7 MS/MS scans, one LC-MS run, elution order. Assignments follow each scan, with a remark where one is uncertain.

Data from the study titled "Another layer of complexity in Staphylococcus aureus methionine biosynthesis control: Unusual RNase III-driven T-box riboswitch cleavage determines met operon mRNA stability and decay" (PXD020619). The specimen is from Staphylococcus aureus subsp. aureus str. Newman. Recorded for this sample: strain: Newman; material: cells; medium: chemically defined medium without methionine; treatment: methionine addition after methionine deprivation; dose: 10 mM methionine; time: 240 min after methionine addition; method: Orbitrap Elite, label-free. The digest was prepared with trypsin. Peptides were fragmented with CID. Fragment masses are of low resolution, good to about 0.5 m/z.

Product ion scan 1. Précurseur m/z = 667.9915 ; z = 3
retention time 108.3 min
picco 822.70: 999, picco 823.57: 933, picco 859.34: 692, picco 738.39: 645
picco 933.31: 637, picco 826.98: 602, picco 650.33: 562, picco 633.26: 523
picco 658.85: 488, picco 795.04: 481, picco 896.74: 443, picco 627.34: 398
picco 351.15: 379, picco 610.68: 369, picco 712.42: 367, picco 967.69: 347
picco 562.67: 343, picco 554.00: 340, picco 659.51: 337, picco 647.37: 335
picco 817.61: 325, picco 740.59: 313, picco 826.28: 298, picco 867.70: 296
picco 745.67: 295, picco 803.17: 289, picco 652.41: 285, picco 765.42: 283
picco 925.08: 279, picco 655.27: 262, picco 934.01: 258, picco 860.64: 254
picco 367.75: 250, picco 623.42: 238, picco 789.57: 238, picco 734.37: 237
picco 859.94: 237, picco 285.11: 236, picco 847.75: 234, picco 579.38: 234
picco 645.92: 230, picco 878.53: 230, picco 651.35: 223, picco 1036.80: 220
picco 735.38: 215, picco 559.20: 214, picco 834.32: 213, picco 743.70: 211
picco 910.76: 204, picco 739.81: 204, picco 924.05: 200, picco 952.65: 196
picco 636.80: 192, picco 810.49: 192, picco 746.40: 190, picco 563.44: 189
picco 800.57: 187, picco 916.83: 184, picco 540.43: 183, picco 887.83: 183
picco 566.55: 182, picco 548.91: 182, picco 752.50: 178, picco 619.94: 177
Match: HFLNN(deam)VC(cam)THIADLDFGK (about even) or HFLN(deam)NVC(cam)THIADLDFGK (less likely)
The fragments leave the site open.
Taxon: Staphylococcus aureus
Annotation (best match):
picco 822.70: 999 ?, picco 823.57: 933 ?, picco 859.34: 692 y15++, picco 738.39: 645 ?
picco 933.31: 637 y16++, picco 826.98: 602 ?, picco 650.33: 562 ?, picco 633.26: 523 ?
picco 658.85: 488 ?, picco 795.04: 481 ?, picco 896.74: 443 ?, picco 627.34: 398 b5
picco 351.15: 379 y3, picco 610.68: 369 ?, picco 712.42: 367 b12++, picco 967.69: 347 ?
picco 562.67: 343 b9++, picco 554.00: 340 ?, picco 659.51: 337 ?, picco 647.37: 335 ?
picco 817.61: 325 ?, picco 740.59: 313 ?, picco 826.28: 298 b14++, picco 867.70: 296 ?
picco 745.67: 295 ?, picco 803.17: 289 y14++, picco 652.41: 285 ?, picco 765.42: 283 y7
picco 925.08: 279 ?, picco 655.27: 262 b11++, picco 934.01: 258 ?, picco 860.64: 254 ?
picco 367.75: 250 ?, picco 623.42: 238 ?, picco 789.57: 238 ?, picco 734.37: 237 ?
picco 859.94: 237 ?, picco 285.11: 236 b2, picco 847.75: 234 ?, picco 579.38: 234 y5
picco 645.92: 230 b11-H2O++, picco 878.53: 230 y8, picco 651.35: 223 ?, picco 1036.80: 220 ?
picco 735.38: 215 ?, picco 559.20: 214 y10++, picco 834.32: 213 ?, picco 743.70: 211 ?
picco 910.76: 204 ?, picco 739.81: 204 ?, picco 924.05: 200 ?, picco 952.65: 196 ?
picco 636.80: 192 ?, picco 810.49: 192 ?, picco 746.40: 190 ?, picco 563.44: 189 ?
picco 800.57: 187 ?, picco 916.83: 184 ?, picco 540.43: 183 ?, picco 887.83: 183 ?
picco 566.55: 182 ?, picco 548.91: 182 ?, picco 752.50: 178 ?, picco 619.94: 177 ?

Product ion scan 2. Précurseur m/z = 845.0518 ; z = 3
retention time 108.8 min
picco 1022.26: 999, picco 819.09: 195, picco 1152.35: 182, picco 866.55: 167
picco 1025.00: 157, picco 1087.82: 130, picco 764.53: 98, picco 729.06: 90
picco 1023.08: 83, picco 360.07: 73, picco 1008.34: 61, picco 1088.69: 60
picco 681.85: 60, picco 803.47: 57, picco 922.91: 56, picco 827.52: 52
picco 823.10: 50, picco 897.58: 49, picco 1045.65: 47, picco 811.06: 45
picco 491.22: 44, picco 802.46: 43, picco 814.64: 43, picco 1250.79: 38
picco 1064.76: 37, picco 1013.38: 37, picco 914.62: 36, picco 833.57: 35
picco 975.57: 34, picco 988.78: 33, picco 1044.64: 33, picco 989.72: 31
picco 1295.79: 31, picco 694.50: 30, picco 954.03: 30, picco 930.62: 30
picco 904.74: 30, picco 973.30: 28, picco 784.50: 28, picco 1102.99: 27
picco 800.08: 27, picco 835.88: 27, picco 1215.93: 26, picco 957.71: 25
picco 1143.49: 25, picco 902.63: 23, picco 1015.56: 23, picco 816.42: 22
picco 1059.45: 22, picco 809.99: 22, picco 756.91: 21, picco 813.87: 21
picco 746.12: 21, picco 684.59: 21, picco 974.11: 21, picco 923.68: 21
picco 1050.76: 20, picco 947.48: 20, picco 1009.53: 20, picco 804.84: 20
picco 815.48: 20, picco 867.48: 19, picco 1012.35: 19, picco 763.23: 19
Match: TEEMPTLGFAPDAEFPC(cam)IH(cam)GEK (about even) or TEEMPTLGFAPDAEFPC(cam)IHGE(cam)K (less likely)
The fragments leave the site open.
Annotation (best match):
picco 1022.26: 999 y18++, picco 819.09: 195 b15++, picco 1152.35: 182 y20++, picco 866.55: 167 y15++
picco 1025.00: 157 ?, picco 1087.82: 130 y19++, picco 764.53: 98 y13++, picco 729.06: 90 y12++
picco 1023.08: 83 ?, picco 360.07: 73 b3, picco 1008.34: 61 ?, picco 1088.69: 60 ?
picco 681.85: 60 ?, picco 803.47: 57 ?, picco 922.91: 56 ?, picco 827.52: 52 ?
picco 823.10: 50 ?, picco 897.58: 49 y7, picco 1045.65: 47 ?, picco 811.06: 45 ?
picco 491.22: 44 b4, picco 802.46: 43 b7, picco 814.64: 43 ?, picco 1250.79: 38 ?
picco 1064.76: 37 ?, picco 1013.38: 37 ?, picco 914.62: 36 ?, picco 833.57: 35 ?
picco 975.57: 34 ?, picco 988.78: 33 ?, picco 1044.64: 33 y8, picco 989.72: 31 ?
picco 1295.79: 31 ?, picco 694.50: 30 ?, picco 954.03: 30 ?, picco 930.62: 30 ?
picco 904.74: 30 ?, picco 973.30: 28 ?, picco 784.50: 28 b7-H2O, picco 1102.99: 27 ?
picco 800.08: 27 ?, picco 835.88: 27 ?, picco 1215.93: 26 ?, picco 957.71: 25 ?
picco 1143.49: 25 ?, picco 902.63: 23 ?, picco 1015.56: 23 ?, picco 816.42: 22 ?
picco 1059.45: 22 ?, picco 809.99: 22 ?, picco 756.91: 21 ?, picco 813.87: 21 ?
picco 746.12: 21 ?, picco 684.59: 21 ?, picco 974.11: 21 ?, picco 923.68: 21 ?
picco 1050.76: 20 ?, picco 947.48: 20 b17++, picco 1009.53: 20 ?, picco 804.84: 20 ?
picco 815.48: 20 ?, picco 867.48: 19 ?, picco 1012.35: 19 ?, picco 763.23: 19 ?

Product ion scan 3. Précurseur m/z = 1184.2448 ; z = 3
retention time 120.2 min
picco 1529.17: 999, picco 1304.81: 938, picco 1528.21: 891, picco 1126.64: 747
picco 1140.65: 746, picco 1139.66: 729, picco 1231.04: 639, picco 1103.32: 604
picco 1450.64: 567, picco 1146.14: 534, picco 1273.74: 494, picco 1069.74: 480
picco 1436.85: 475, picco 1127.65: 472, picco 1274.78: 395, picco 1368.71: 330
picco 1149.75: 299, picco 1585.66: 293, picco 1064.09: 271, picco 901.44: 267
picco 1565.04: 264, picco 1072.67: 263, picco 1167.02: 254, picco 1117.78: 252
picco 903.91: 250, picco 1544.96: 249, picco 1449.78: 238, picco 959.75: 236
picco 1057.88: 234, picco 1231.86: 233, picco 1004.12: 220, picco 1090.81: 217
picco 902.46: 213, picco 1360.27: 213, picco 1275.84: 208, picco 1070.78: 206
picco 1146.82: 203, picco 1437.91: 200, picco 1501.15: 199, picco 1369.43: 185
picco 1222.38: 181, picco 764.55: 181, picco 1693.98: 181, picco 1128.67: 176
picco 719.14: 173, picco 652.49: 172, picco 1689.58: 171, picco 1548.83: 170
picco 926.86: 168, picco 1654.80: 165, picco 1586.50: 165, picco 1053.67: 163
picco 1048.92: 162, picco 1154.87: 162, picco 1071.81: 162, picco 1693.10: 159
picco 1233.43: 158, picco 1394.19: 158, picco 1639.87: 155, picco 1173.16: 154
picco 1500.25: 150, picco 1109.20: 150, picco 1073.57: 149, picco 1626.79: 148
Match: DQHDGVYKFPEEVSLLQ(deam)QYFGPAHQQAYVR (about even) or DQHDGVYKFPEEVSLLQQ(deam)YFGPAHQQAYVR (about even)
The fragments leave the site open.
Taxon: Staphylococcus aureus
Annotation (best match):
picco 1529.17: 999 ?, picco 1304.81: 938 y22++, picco 1528.21: 891 y26++, picco 1126.64: 747 y10
picco 1140.65: 746 ?, picco 1139.66: 729 b19++, picco 1231.04: 639 y21++, picco 1103.32: 604 y28+++
picco 1450.64: 567 y24++, picco 1146.14: 534 y29+++, picco 1273.74: 494 y11, picco 1069.74: 480 y9
picco 1436.85: 475 y12, picco 1127.65: 472 y10 M+1, picco 1274.78: 395 y11 M+1, picco 1368.71: 330 y23++
picco 1149.75: 299 ?, picco 1585.66: 293 ?, picco 1064.09: 271 ?, picco 901.44: 267 y7
picco 1565.04: 264 y13, picco 1072.67: 263 b9-H2O, picco 1167.02: 254 ?, picco 1117.78: 252 ?
picco 903.91: 250 y15++, picco 1544.96: 249 b13, picco 1449.78: 238 ?, picco 959.75: 236 ?
picco 1057.88: 234 y27+++ or b18++, picco 1231.86: 233 ?, picco 1004.12: 220 y17++, picco 1090.81: 217 ?
picco 902.46: 213 ?, picco 1360.27: 213 ?, picco 1275.84: 208 ?, picco 1070.78: 206 y9 M+1
picco 1146.82: 203 ?, picco 1437.91: 200 y12 M+1, picco 1501.15: 199 ?, picco 1369.43: 185 ?
picco 1222.38: 181 y21-H2O++, picco 764.55: 181 y6, picco 1693.98: 181 y14, picco 1128.67: 176 ?
picco 719.14: 173 y12++, picco 652.49: 172 b6, picco 1689.58: 171 ?, picco 1548.83: 170 b27-H2O++
picco 926.86: 168 ?, picco 1654.80: 165 y28++, picco 1586.50: 165 ?, picco 1053.67: 163 y18++
picco 1048.92: 162 ?, picco 1154.87: 162 ?, picco 1071.81: 162 ?, picco 1693.10: 159 ?
picco 1233.43: 158 ?, picco 1394.19: 158 b24++, picco 1639.87: 155 ?, picco 1173.16: 154 ?
picco 1500.25: 150 y25++, picco 1109.20: 150 ?, picco 1073.57: 149 b9-H2O M+1, picco 1626.79: 148 ?

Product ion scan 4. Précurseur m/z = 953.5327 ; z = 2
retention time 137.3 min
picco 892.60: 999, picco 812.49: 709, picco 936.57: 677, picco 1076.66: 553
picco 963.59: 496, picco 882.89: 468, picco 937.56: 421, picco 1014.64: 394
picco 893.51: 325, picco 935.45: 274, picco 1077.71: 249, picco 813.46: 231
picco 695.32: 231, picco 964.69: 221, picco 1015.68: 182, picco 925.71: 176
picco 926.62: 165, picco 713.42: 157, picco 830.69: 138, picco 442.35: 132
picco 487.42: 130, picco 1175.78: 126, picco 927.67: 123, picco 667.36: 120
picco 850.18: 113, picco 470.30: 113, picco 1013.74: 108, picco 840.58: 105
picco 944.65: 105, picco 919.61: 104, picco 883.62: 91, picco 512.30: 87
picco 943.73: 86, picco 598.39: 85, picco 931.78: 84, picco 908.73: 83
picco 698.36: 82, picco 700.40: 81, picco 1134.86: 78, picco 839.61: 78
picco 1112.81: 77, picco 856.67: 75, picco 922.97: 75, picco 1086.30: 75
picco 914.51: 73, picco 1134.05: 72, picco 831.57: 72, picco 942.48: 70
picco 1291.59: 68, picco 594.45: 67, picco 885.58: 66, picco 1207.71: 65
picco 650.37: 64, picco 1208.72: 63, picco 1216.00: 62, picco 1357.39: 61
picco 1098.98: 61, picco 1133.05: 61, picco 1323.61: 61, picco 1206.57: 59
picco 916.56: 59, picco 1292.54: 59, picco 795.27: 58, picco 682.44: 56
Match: (cam)-ISALSTTVLAPLGIYSDK (less likely)
Annotation:
picco 892.60: 999 y8, picco 812.49: 709 b8-H2O, picco 936.57: 677 ?, picco 1076.66: 553 y10
picco 963.59: 496 y9, picco 882.89: 468 ?, picco 937.56: 421 ?, picco 1014.64: 394 b10
picco 893.51: 325 y8 M+1, picco 935.45: 274 ?, picco 1077.71: 249 y10 M+1, picco 813.46: 231 b8-H2O M+1
picco 695.32: 231 ?, picco 964.69: 221 y9 M+1, picco 1015.68: 182 b10 M+1, picco 925.71: 176 ?
picco 926.62: 165 ?, picco 713.42: 157 b7-H2O, picco 830.69: 138 ?, picco 442.35: 132 b4
picco 487.42: 130 ?, picco 1175.78: 126 y11, picco 927.67: 123 ?, picco 667.36: 120 ?
picco 850.18: 113 ?, picco 470.30: 113 ?, picco 1013.74: 108 ?, picco 840.58: 105 ?
picco 944.65: 105 prec-H2O++, picco 919.61: 104 ?, picco 883.62: 91 ?, picco 512.30: 87 y4
picco 943.73: 86 b9, picco 598.39: 85 ?, picco 931.78: 84 ?, picco 908.73: 83 ?
picco 698.36: 82 ?, picco 700.40: 81 ?, picco 1134.86: 78 ?, picco 839.61: 78 ?
picco 1112.81: 77 ?, picco 856.67: 75 ?, picco 922.97: 75 ?, picco 1086.30: 75 ?
picco 914.51: 73 ?, picco 1134.05: 72 ?, picco 831.57: 72 ?, picco 942.48: 70 ?
picco 1291.59: 68 ?, picco 594.45: 67 ?, picco 885.58: 66 ?, picco 1207.71: 65 ?
picco 650.37: 64 ?, picco 1208.72: 63 ?, picco 1216.00: 62 ?, picco 1357.39: 61 ?
picco 1098.98: 61 ?, picco 1133.05: 61 ?, picco 1323.61: 61 ?, picco 1206.57: 59 ?
picco 916.56: 59 ?, picco 1292.54: 59 ?, picco 795.27: 58 ?, picco 682.44: 56 y6

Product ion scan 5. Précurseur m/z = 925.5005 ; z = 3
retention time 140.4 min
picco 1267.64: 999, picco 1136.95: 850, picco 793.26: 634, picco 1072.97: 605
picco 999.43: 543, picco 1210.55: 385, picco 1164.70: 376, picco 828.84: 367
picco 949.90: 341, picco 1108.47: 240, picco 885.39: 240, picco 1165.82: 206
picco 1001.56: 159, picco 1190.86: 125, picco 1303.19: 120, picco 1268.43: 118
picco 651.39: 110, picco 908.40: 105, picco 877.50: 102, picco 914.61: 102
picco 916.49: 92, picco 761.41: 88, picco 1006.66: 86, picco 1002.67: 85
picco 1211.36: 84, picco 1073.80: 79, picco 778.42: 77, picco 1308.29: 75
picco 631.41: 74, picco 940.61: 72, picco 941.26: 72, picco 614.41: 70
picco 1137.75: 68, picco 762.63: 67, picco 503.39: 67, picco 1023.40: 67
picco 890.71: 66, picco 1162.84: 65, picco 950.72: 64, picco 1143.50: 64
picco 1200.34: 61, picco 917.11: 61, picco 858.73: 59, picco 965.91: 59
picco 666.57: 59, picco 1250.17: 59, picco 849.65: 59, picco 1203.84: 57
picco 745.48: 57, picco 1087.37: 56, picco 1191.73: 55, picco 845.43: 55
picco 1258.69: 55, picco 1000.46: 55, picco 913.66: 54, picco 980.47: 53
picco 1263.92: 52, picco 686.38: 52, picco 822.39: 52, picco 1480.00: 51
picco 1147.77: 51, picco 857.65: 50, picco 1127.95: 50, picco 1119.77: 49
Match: (cam)-LANFGAFVEIAPGVQGLVHISEIAHK (about even)
Annotation:
picco 1267.64: 999 y24++, picco 1136.95: 850 y22++, picco 793.26: 634 y15++, picco 1072.97: 605 y20++
picco 999.43: 543 y19++, picco 1210.55: 385 y23++, picco 1164.70: 376 ?, picco 828.84: 367 y16++
picco 949.90: 341 y18++, picco 1108.47: 240 y21++, picco 885.39: 240 y17++, picco 1165.82: 206 ?
picco 1001.56: 159 ?, picco 1190.86: 125 b11, picco 1303.19: 120 y25++, picco 1268.43: 118 ?
picco 651.39: 110 ?, picco 908.40: 105 ?, picco 877.50: 102 b8, picco 914.61: 102 ?
picco 916.49: 92 y8-H2O, picco 761.41: 88 b7-NH3, picco 1006.66: 86 b9, picco 1002.67: 85 ?
picco 1211.36: 84 ?, picco 1073.80: 79 ?, picco 778.42: 77 b7, picco 1308.29: 75 ?
picco 631.41: 74 b6, picco 940.61: 72 ?, picco 941.26: 72 ?, picco 614.41: 70 b6-NH3
picco 1137.75: 68 ?, picco 762.63: 67 ?, picco 503.39: 67 b4, picco 1023.40: 67 ?
picco 890.71: 66 ?, picco 1162.84: 65 ?, picco 950.72: 64 ?, picco 1143.50: 64 ?
picco 1200.34: 61 ?, picco 917.11: 61 ?, picco 858.73: 59 ?, picco 965.91: 59 ?
picco 666.57: 59 ?, picco 1250.17: 59 ?, picco 849.65: 59 ?, picco 1203.84: 57 y11
picco 745.48: 57 ?, picco 1087.37: 56 ?, picco 1191.73: 55 b11 M+1, picco 845.43: 55 ?
picco 1258.69: 55 ?, picco 1000.46: 55 ?, picco 913.66: 54 ?, picco 980.47: 53 ?
picco 1263.92: 52 ?, picco 686.38: 52 ?, picco 822.39: 52 ?, picco 1480.00: 51 ?
picco 1147.77: 51 ?, picco 857.65: 50 ?, picco 1127.95: 50 ?, picco 1119.77: 49 b10

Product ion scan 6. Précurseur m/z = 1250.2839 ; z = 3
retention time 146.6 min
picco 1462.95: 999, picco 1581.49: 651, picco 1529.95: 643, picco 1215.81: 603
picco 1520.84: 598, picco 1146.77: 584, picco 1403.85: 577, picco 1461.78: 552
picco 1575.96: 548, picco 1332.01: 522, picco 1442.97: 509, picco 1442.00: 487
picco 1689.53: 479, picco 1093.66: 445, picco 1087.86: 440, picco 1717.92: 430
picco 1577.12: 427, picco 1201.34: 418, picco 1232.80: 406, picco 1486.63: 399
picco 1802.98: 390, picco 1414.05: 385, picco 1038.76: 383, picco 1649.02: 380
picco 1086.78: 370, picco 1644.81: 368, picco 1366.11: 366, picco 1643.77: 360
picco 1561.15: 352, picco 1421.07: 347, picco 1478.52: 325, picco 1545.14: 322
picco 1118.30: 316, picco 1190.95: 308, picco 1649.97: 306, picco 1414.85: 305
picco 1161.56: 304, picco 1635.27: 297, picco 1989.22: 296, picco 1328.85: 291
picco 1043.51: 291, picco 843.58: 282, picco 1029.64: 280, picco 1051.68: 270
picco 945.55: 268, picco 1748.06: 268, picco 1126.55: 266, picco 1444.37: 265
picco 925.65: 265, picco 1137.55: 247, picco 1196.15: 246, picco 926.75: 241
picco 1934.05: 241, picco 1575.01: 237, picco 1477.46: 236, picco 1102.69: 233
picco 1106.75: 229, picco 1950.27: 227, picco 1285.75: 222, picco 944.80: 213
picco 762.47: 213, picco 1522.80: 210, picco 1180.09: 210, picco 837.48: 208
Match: FAQLLEEIKQQLNSTADAVQEQDQQLSNNFGLQ via the M+1 peak (less likely) or FAQLLEEIKQQLNSTADAVQEQDQQLSNN(deam)FGLQ (less likely) or FAQLLEEIKQQLNSTADAVQEQDQQLSN(deam)NFGLQ (less likely) or FAQLLEEIKQQLN(deam)STADAVQEQDQQLSNNFGLQ (less likely)
Annotation (best match):
picco 1462.95: 999 ?, picco 1581.49: 651 ?, picco 1529.95: 643 ?, picco 1215.81: 603 ?
picco 1520.84: 598 y13, picco 1146.77: 584 ?, picco 1403.85: 577 ?, picco 1461.78: 552 ?
picco 1575.96: 548 ?, picco 1332.01: 522 ?, picco 1442.97: 509 b12 M+1, picco 1442.00: 487 b12
picco 1689.53: 479 ?, picco 1093.66: 445 ?, picco 1087.86: 440 ?, picco 1717.92: 430 ?
picco 1577.12: 427 ?, picco 1201.34: 418 ?, picco 1232.80: 406 ?, picco 1486.63: 399 ?
picco 1802.98: 390 ?, picco 1414.05: 385 ?, picco 1038.76: 383 ?, picco 1649.02: 380 y14
picco 1086.78: 370 ?, picco 1644.81: 368 ?, picco 1366.11: 366 ?, picco 1643.77: 360 ?
picco 1561.15: 352 ?, picco 1421.07: 347 ?, picco 1478.52: 325 ?, picco 1545.14: 322 ?
picco 1118.30: 316 ?, picco 1190.95: 308 ?, picco 1649.97: 306 y14 M+1, picco 1414.85: 305 ?
picco 1161.56: 304 ?, picco 1635.27: 297 ?, picco 1989.22: 296 ?, picco 1328.85: 291 b11
picco 1043.51: 291 ?, picco 843.58: 282 ?, picco 1029.64: 280 ?, picco 1051.68: 270 ?
picco 945.55: 268 ?, picco 1748.06: 268 y15, picco 1126.55: 266 ?, picco 1444.37: 265 ?
picco 925.65: 265 ?, picco 1137.55: 247 ?, picco 1196.15: 246 ?, picco 926.75: 241 ?
picco 1934.05: 241 y17, picco 1575.01: 237 ?, picco 1477.46: 236 ?, picco 1102.69: 233 ?
picco 1106.75: 229 ?, picco 1950.27: 227 ?, picco 1285.75: 222 ?, picco 944.80: 213 b8
picco 762.47: 213 y7-NH3, picco 1522.80: 210 ?, picco 1180.09: 210 ?, picco 837.48: 208 ?

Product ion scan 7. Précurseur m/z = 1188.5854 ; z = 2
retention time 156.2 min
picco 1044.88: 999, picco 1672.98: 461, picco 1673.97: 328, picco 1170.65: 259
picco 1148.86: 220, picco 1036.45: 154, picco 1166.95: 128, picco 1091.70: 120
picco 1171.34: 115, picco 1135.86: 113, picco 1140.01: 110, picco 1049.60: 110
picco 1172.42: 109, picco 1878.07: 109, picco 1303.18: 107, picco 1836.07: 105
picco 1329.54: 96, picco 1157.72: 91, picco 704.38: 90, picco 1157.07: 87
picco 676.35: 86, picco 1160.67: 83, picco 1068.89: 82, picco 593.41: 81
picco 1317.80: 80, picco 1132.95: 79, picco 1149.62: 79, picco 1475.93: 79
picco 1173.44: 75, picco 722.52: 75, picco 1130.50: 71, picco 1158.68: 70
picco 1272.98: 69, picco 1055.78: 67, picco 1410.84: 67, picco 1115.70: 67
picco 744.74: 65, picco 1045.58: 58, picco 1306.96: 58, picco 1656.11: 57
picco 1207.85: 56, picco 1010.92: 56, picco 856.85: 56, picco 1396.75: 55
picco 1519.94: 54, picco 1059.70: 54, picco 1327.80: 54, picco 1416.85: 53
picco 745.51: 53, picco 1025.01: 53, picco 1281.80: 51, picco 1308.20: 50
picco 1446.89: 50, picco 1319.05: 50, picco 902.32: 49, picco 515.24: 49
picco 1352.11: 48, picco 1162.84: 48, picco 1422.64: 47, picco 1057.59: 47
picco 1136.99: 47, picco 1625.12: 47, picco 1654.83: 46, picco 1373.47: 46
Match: (+26)-VYPNGFPEELIQQIEEMTGR (less likely)
Annotation:
picco 1044.88: 999 y18++, picco 1672.98: 461 y14, picco 1673.97: 328 y14 M+1, picco 1170.65: 259 ?
picco 1148.86: 220 ?, picco 1036.45: 154 ?, picco 1166.95: 128 ?, picco 1091.70: 120 y9
picco 1171.34: 115 ?, picco 1135.86: 113 ?, picco 1140.01: 110 ?, picco 1049.60: 110 ?
picco 1172.42: 109 ?, picco 1878.07: 109 ?, picco 1303.18: 107 ?, picco 1836.07: 105 ?
picco 1329.54: 96 ?, picco 1157.72: 91 ?, picco 704.38: 90 b6, picco 1157.07: 87 ?
picco 676.35: 86 a6, picco 1160.67: 83 ?, picco 1068.89: 82 ?, picco 593.41: 81 y5
picco 1317.80: 80 y11, picco 1132.95: 79 ?, picco 1149.62: 79 ?, picco 1475.93: 79 ?
picco 1173.44: 75 ?, picco 722.52: 75 y6, picco 1130.50: 71 ?, picco 1158.68: 70 ?
picco 1272.98: 69 ?, picco 1055.78: 67 ?, picco 1410.84: 67 ?, picco 1115.70: 67 ?
picco 744.74: 65 ?, picco 1045.58: 58 ?, picco 1306.96: 58 ?, picco 1656.11: 57 ?
picco 1207.85: 56 ?, picco 1010.92: 56 ?, picco 856.85: 56 ?, picco 1396.75: 55 b12-NH3
picco 1519.94: 54 ?, picco 1059.70: 54 b9, picco 1327.80: 54 ?, picco 1416.85: 53 ?
picco 745.51: 53 ?, picco 1025.01: 53 ?, picco 1281.80: 51 ?, picco 1308.20: 50 ?
picco 1446.89: 50 y12, picco 1319.05: 50 ?, picco 902.32: 49 ?, picco 515.24: 49 ?
picco 1352.11: 48 ?, picco 1162.84: 48 ?, picco 1422.64: 47 ?, picco 1057.59: 47 ?
picco 1136.99: 47 ?, picco 1625.12: 47 ?, picco 1654.83: 46 ?, picco 1373.47: 46 ?